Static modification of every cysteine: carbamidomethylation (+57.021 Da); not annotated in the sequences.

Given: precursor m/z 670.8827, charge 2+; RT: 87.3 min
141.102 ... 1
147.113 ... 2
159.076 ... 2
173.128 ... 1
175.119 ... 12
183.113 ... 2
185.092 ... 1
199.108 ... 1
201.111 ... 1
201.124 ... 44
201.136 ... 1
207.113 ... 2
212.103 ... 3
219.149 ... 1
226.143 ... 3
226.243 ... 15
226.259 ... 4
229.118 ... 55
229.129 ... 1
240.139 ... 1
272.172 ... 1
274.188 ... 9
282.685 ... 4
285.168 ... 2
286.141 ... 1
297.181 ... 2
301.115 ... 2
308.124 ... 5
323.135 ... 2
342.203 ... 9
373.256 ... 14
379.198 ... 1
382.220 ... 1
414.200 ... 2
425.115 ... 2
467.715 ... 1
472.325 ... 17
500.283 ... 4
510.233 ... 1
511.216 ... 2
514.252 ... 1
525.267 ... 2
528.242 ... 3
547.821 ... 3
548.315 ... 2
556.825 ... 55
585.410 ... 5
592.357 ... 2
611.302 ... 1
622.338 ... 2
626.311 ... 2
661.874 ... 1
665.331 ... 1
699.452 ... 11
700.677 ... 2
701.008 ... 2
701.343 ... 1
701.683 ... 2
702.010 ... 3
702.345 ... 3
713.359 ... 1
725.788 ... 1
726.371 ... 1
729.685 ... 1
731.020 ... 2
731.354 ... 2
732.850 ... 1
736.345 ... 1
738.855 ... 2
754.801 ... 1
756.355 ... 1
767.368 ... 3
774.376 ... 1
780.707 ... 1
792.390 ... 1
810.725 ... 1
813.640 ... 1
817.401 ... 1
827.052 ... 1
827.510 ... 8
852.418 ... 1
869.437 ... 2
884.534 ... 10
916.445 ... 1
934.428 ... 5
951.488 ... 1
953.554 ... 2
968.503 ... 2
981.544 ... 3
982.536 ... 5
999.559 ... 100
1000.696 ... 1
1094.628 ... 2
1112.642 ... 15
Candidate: DLLN[+0.9840]GQNIVVVR, 0.99
Monoisotopic mass: 1339.7460 Da; Matched intensity: 74%; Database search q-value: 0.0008; Neutral mass: 1339.751 Da; Stretches of unproven order: D1-L2
Peak assignments:
mz,ion
175.119,y1
201.124,a2
229.118,b2
274.188,y2
286.141,LN[+0.9840]G internal
301.115,N[+0.9840]GQ internal
342.203,b3
373.256,y3
414.200,LN[+0.9840]GQ internal
472.325,y4
500.283,y9²⁺
514.252,b5
548.315,y10-NH3²⁺
556.825,y10²⁺
585.410,y5
661.874,prec-H2O²⁺
699.452,y6
756.355,b7
827.510,y7
852.418,b8-NH3
869.437,b8
884.534,y8
968.503,b9
982.536,y9-NH3
999.559,y9
1112.642,y10

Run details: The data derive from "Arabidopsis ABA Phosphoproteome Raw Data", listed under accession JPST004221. The origin of the sample is Arabidopsis thaliana. The sample: strain: Col-0; genotype: wild type; material: shoot; treatment: abscisic acid (ABA); dose: 50 µM; time: 90 min; extract: phosphopeptide enrichment (HAMMOC). The protease used was trypsin. MS2 spectra: HCD, acquired on Q Exactive.